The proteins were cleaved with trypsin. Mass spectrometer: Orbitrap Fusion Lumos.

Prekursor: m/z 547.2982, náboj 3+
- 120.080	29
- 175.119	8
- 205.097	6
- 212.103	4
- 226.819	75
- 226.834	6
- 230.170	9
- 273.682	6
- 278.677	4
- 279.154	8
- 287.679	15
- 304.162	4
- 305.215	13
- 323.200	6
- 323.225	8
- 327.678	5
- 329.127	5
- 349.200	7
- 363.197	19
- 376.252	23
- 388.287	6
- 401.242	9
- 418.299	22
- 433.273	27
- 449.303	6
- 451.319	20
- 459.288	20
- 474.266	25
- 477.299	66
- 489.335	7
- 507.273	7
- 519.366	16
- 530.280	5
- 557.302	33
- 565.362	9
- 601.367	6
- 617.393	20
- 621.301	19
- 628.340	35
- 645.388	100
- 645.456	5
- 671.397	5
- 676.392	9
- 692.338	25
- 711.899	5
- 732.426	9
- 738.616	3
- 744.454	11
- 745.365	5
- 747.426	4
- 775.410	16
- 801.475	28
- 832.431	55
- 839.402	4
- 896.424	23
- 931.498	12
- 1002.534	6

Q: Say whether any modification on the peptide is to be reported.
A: Yes, it bears a TMTpro tag on the N-terminus and oxidation on M9.

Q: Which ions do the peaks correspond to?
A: y1 (175.119) | y2 (304.162) | y4 (474.266) | y5 (621.301) | y6 (692.338) | y7 (839.402) | y8 (896.424) | b1 (376.252) | b2 (477.299) | b4 (645.388) | b5 (744.454) | b6 (801.475) | y5-CH4SO (557.302) | y6-CH4SO (628.340) | y7-CH4SO (775.410) | y8-CH4SO (832.431) | y9-CH4SO (931.498) | y10-CH4SO (1002.534) | b2-H2O (459.288) | a2 (449.303) | a4 (617.393) | internal GF (205.097) | immonium F (120.080) | tag ion (305.215)

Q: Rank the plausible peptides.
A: [TMTpro]-ATPAVGFAM[Oxidation]GLER, 99%

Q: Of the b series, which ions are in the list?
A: b1, b2, b4, b5 and b6.

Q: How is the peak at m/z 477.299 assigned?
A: mz=477.299; ion=b2; description=the first 2 residues (AT), charge 1+